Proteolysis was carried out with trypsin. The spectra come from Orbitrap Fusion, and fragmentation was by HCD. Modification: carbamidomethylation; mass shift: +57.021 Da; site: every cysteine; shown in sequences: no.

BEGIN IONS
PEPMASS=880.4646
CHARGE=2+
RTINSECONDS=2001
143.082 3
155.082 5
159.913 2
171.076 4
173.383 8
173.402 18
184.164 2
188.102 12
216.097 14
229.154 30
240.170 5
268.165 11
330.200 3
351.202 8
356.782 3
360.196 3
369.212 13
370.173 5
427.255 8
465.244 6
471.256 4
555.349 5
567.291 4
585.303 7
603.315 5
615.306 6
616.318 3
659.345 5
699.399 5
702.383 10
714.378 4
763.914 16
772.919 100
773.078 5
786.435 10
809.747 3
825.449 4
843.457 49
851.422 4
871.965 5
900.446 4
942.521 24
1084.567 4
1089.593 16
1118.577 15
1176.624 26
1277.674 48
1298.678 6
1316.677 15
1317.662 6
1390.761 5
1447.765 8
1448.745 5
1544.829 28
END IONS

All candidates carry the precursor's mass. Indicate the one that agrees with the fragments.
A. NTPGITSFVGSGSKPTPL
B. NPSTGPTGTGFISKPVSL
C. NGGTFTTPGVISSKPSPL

Select A (NTPGITSFVGSGSKPTPL). For the b and y ions, the match counts are 17 for A, 0 for B and 1 for C.

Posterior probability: 0.99
Fragment annotation:
mz,ion
229.154,y2+
330.200,y3+
427.255,y4+
555.349,y5+
699.399,y7+
786.435,y8+
843.457,y9+
942.521,y10+
1089.593,y11+
1176.624,y12+
1277.674,y13+
1390.761,y14+
1447.765,y15+
1544.829,y16+
772.919,y16++
216.097,b2+
370.173,b4+
825.449,y9-H2O+
763.914,y16-H2O++
465.244,b5-H2O+
900.446,b9-NH3+
188.102,a2+
155.082,int. PG
268.165,int. PGI
369.212,int. TPGI
603.315,int. PGITSF